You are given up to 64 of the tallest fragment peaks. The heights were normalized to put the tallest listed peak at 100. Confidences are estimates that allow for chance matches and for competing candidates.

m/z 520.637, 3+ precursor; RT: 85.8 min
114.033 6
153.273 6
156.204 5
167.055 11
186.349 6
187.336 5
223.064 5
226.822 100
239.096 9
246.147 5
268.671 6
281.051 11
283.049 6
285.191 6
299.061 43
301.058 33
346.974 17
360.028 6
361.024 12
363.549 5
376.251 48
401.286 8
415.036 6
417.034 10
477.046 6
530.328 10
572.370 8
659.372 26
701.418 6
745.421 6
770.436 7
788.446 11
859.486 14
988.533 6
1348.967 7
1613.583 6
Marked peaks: 376.251 is b_1 | 659.372 is y_5 | 859.486 is y_7 | 788.446 is b_5 | 530.328 is y_4 | 401.286 is y_3 | 572.370 is b_3 | 770.436 is b_5-H2O | 701.418 is b_4 | 988.533 is y_8
Proposed peptide: (tmtpro)-APVESLEELIR
Reliability: almost certain
Intensity explained: 30% | Cleavages seen: 7 of 10 | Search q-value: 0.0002 | Species: Bdellovibrio bacteriovorus | Stretches of unproven order: P2-V3, L9-R11

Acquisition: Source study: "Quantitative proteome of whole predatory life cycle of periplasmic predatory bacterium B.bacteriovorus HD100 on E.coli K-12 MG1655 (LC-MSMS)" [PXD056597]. The biological material was derived from Bdellovibrio bacteriovorus HD100. Enzyme: trypsin. Instrument: Orbitrap Fusion Lumos.